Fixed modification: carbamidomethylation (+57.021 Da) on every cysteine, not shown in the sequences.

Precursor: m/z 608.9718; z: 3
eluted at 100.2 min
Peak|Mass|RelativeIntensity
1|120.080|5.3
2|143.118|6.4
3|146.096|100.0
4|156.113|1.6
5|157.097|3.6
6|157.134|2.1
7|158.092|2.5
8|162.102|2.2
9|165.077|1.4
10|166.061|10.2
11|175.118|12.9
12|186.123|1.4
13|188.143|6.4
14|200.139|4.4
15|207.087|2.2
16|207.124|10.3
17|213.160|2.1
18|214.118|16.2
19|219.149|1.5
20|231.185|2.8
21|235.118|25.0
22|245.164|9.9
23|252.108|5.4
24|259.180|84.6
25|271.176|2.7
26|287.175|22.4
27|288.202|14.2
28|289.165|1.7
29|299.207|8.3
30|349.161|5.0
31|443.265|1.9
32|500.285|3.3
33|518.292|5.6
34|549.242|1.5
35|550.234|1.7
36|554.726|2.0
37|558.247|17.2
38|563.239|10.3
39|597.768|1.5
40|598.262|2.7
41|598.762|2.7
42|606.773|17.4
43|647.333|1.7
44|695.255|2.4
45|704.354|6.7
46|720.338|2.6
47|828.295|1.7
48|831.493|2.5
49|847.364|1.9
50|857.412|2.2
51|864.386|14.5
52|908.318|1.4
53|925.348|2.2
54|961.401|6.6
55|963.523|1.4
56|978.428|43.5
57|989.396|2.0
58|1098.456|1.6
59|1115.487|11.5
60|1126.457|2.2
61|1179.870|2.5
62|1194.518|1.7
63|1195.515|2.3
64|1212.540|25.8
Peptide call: [+26.0157]-IFVGGIPHNCGETELR (90%)
Matched intensity: 66%
Bond coverage: 13 of 15
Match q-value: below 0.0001
Protein's organism: Homo sapiens
Observed mass: 1823.894 Da
Residues the ladder does not order: I1-F2, T13-E14
Assigned peaks: 120.08 imm. F, 157.10 int(VG), 158.09 y1-17, 175.12 y1, 207.12 int(PH-28), 214.12 int(VGG), 235.12 int(PH), 252.11 int(HN), 259.18 a2, 271.18 y2-17, 287.18 b2, 288.20 y2, 349.16 int(PHN), 443.27 b4, 500.29 b5, 518.29 y4, 549.24 y9-18(2+), 558.25 y9(2+), 597.77 y10-18(2+), 598.26 y10-17(2+), 598.76 y10-17(2+) isotope, 606.77 y10(2+), 647.33 y5, 695.26 int(PHNCGE), 704.35 y6, 720.34 y13(2+), 847.36 y7-17, 864.39 y7, 961.40 y8-17, 978.43 y8, 1098.46 y9-17, 1115.49 y9, 1195.52 y10-17, 1212.54 y10

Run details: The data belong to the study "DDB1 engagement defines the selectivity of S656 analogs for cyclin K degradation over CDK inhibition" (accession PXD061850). Sample: Homo sapiens. Conditions of this sample: strain: OCI-AML5; material: cells. The sample was digested using trypsin. Fragmentation by HCD; spectra measured on Q Exactive HF.